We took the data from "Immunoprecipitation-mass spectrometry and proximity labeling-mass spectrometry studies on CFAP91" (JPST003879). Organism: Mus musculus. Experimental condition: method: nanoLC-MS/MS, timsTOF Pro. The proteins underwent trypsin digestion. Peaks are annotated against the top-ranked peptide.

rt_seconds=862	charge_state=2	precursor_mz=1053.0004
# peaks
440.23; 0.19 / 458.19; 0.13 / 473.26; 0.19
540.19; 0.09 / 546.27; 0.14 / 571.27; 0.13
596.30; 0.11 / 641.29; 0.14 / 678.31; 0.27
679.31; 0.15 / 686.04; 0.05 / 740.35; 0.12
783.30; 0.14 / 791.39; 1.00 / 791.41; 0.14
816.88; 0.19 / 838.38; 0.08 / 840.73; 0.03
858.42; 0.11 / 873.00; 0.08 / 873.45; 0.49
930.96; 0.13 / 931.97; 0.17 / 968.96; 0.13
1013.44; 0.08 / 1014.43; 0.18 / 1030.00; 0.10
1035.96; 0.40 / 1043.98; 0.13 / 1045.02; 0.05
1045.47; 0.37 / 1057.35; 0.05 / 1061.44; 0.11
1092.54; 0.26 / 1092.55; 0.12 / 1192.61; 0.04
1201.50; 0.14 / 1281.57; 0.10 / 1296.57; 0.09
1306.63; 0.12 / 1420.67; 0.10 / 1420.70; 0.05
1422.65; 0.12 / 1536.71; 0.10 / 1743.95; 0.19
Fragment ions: 678.31: y6, 791.39: y7, 1092.55: y10, 1420.70: y13, 571.27: b5, 1013.44: b9, 1201.50: b11, 783.30: b7-NH3, 1296.57: b12-H2O, 1043.98: parent-H2O 2+
Interpretation: NMDPLNDNVTSLLNASSD[+57.0215]K
How sure: very low
Neutral mass: 2103.986 Da